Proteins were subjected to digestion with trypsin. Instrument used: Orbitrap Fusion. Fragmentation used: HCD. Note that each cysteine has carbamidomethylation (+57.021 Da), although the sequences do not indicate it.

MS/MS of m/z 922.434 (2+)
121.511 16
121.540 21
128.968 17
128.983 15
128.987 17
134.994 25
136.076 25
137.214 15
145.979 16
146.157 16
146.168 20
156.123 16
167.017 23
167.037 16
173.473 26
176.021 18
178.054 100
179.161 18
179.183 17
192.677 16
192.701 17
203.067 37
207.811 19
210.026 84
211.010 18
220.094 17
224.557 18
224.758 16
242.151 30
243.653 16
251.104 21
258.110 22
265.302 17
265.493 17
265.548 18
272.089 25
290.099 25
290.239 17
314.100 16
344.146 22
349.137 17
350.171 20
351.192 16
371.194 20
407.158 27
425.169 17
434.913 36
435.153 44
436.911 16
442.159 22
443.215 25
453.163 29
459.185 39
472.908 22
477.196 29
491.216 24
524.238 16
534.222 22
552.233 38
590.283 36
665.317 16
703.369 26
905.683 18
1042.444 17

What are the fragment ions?
y2 = 220.094, y3 = 349.137, y4 = 477.196, y5 = 590.283, b2 = 203.067, b3 = 290.099, b4 = 453.163, b5 = 552.233, b6 = 665.317, b9 = 1042.444, y4-H2O = 459.185, b3-H2O = 272.089, b4-H2O = 435.153, b5-H2O = 534.222, a4 = 425.169, a5 = 524.238, DDL internal = 344.146, SYV internal = 350.171, IQE internal = 371.194, DDLV internal = 443.215, LFDD internal = 491.216, immonium Y = 136.076

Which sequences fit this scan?
1. SDSYVLFDDLVIQENS (prob. 99%)

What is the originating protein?
3-keto-alpha-glucoside-1,2-lyase/3-keto-2-hydroxy-glucal hydratase domain-containing protein (kuste3741, Q1Q3B7, Kuenenia stuttgartiensis), residues 217 to 232; number of other genes with the same peptide: 1.

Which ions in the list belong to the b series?
b2, b3, b4, b5, b6 and b9.

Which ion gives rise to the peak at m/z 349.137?
Ion y3 is the peak at m/z 349.137: the last 3 residues (ENS), charge 1+.